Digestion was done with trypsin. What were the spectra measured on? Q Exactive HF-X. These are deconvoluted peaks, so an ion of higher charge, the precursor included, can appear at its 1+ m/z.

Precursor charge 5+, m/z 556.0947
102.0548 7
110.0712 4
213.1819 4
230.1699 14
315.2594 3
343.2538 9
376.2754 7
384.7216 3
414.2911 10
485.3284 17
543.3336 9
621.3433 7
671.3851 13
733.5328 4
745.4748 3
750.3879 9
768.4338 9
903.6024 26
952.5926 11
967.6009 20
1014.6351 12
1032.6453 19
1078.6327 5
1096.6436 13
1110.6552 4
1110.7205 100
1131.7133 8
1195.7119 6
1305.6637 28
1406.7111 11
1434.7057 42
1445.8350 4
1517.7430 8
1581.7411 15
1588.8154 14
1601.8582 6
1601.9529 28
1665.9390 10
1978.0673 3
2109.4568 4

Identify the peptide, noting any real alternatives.
1. [+229.1629]-LAEQAERYDEM[+15.9949]VESM[+15.9949]K[+229.1629]K[+229.1629] (confidence 0.99)

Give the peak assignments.
imm. E = 102.0548, cleaved tag = 230.1699, a1 = 315.2594, b1 = 343.2538, y1 = 376.2754, b2 = 414.2911, b3 = 543.3336, y2 = 733.5328, y4-CH4SO = 903.6024, y4 = 967.6009, y5-CH4SO = 1032.6453, y5-H2O = 1078.6327, y5 = 1096.6436, y6-CH4SO = 1131.7133, y6 = 1195.7119, b9 = 1305.6637, a10 = 1406.7111, b10 = 1434.7057, b11-CH4SO = 1517.7430, b11 = 1581.7411